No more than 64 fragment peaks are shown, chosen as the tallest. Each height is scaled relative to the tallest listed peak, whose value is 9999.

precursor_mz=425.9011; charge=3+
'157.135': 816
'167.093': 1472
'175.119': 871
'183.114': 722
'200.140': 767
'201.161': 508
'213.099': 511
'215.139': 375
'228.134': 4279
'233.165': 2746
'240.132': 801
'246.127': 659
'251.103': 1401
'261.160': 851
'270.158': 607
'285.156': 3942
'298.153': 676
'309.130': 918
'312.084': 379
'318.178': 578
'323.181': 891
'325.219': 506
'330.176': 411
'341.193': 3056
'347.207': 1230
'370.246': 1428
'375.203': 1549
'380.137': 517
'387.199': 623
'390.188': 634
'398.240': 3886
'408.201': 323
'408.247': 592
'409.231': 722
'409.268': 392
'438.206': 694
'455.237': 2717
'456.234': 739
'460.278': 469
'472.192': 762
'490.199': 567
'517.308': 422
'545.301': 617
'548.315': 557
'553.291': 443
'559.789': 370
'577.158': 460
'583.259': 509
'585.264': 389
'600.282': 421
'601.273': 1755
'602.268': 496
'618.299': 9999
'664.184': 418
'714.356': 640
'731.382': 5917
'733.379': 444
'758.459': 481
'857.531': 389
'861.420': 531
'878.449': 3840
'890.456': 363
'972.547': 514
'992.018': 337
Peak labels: 175.119 y_1 | 618.299 y_4 | 731.382 y_5 | 878.449 y_6 | 285.156 b_2 | 398.240 b_3 | 601.273 y_4-NH3 | 714.356 y_5-NH3 | 861.420 y_6-NH3 | 370.246 a_3 | 233.165 int LF-CO | 261.160 int LF
Sequence: (+57.02)-QVLFLEWQR
Conf.: fair, 75%
Measured neutral mass: 1274.681 Da

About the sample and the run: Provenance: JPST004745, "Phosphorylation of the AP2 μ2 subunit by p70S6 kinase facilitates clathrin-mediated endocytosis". The sample analysed here came from Rattus rattus. Recorded for this sample: treatment: vehicle (DMSO). Digest: trypsin. Data were collected with HCD fragmentation on LTQ Orbitrap Elite.